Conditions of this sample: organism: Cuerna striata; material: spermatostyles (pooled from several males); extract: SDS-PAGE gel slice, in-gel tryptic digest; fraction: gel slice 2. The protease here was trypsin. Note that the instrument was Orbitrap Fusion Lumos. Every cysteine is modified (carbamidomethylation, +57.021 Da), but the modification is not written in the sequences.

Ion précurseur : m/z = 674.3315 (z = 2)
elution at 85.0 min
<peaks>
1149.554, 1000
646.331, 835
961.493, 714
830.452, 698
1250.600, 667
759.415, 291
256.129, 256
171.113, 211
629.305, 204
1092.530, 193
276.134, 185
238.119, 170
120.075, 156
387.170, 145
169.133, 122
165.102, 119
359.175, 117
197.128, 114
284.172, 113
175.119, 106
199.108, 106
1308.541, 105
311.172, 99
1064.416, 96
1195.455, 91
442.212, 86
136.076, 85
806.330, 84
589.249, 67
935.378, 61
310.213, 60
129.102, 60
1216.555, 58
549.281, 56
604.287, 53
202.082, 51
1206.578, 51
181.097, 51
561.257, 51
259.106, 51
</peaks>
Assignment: PTGMMALPSWTR
Confidence: 0.99
Calculated mass: 1346.6475 Da
Share of listed intensity explained: 76%
Bonds covered: 9 of 11
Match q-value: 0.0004
Measured neutral mass: 1346.648 Da
Order taken from the database: S9-T11
Ions assigned: y1 175.12, y4 549.28, y5 646.33, y6 759.42, y7 830.45, y8 961.49, y9 1092.53, y10 1149.55, y11 1250.60, b2 199.11, b3 256.13, b4 387.17, b6 589.25, y5-17 629.31, b2-18 181.10, b3-18 238.12, a2 171.11, a4 359.18, a6 561.26